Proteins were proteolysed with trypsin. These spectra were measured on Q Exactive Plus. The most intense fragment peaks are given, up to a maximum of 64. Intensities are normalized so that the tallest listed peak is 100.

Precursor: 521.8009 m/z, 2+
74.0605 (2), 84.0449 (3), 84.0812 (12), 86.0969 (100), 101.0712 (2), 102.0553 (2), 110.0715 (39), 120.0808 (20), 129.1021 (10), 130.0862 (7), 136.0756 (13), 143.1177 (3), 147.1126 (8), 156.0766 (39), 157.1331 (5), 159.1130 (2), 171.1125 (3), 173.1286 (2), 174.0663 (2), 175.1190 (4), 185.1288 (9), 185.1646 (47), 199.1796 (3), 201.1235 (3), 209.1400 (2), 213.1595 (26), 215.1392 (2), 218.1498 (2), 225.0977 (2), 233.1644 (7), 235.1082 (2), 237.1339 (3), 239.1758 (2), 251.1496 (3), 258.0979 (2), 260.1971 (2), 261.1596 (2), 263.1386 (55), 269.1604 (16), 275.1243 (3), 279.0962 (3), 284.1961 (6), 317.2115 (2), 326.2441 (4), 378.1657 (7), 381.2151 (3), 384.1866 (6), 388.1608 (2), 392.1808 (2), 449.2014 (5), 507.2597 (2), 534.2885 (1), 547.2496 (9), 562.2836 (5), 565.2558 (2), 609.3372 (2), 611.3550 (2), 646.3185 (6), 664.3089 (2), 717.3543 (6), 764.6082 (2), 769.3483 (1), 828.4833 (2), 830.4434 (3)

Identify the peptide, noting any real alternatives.
IVLAVYDLH [near certain, 99%]

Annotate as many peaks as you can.
156.0766 = y1; 269.1604 = y2; 384.1866 = y3; 547.2496 = y4; 646.3185 = y5; 717.3543 = y6; 830.4434 = y7; 213.1595 = b2; 326.2441 = b3; 251.1496 = y2-H2O; 185.1646 = a2; 143.1177 = AV-CO internal; 157.1331 = LA-CO internal; 171.1125 = AV internal; 185.1288 = LA internal; 263.1386 = VY internal; 279.0962 = YD internal; 284.1961 = VLA internal; 378.1657 = VYD internal; 392.1808 = YDL internal; 449.2014 = AVYD internal; 86.0969 = imm(L/I); 110.0715 = imm(H); 136.0756 = imm(Y)

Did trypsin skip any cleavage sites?
Count: 0.